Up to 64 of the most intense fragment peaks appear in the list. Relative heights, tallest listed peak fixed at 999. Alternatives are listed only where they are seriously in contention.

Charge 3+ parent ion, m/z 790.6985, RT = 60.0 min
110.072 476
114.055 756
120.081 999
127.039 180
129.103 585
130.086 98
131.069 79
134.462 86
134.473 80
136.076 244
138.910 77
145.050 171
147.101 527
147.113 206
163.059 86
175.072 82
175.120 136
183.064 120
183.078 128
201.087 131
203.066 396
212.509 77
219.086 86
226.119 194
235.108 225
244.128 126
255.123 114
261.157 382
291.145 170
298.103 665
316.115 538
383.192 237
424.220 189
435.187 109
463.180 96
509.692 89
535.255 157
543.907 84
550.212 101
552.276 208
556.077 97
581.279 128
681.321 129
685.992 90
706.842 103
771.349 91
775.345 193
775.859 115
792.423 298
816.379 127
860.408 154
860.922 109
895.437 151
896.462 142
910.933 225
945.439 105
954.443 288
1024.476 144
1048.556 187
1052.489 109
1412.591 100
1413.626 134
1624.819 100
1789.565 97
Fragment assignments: 147.113 is y1 +K | 261.157 is y2 +N | 424.220 is y3 +Y | 552.276 is y4 +Q | 681.321 is y5 +E | 895.437 is y7 +TL | 1024.476 is y8 +E | 581.279 is y9 2+ +H | 706.842 is y12 2+ +GGH | 860.408 is y15 2+ +GLH | 910.933 is y16 2+ +T | 954.443 is y17 2+ +S | 114.055 is b1 +[Acetyl]-A | 201.087 is b2 +S | 316.115 is b3 +D | 463.180 is b4 +F | 550.212 is b5 +S | 129.103 is y1-H2O | 130.086 is y1-NH3 | 244.128 is y2-NH3 | 535.255 is y4-NH3 | 945.439 is y17-H2O 2+ | 183.078 is b2-H2O | 298.103 is b3-H2O | 435.187 is a4 | 175.072 is int. SD-CO | 203.066 is int. SD | 235.108 is int. FS | 110.072 is immonium H | 120.081 is immonium F | 136.076 is immonium Y
Assignment: [Acetyl]-ASDFSTGLHGGHHETLEQYNK
Reliability: 99%
Modifications: acetylation on the N-terminus
Elemental formula: C102H148N30O36
Calculated monoisotopic mass: 2369.0673 Da
Source protein: Cilia- and flagella-associated protein 58 (CFAP58, A8HUA1)
Residues: 2-22

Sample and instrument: Material from Chlamydomonas reinhardtii was analysed. Conditions of this sample: strain: 21gr (CC-1690, mt+); genotype: wild type; material: cilia. Digestion of the proteins employed trypsin. The measurements used Q Exactive HF as the mass spectrometer and HCD for fragmentation.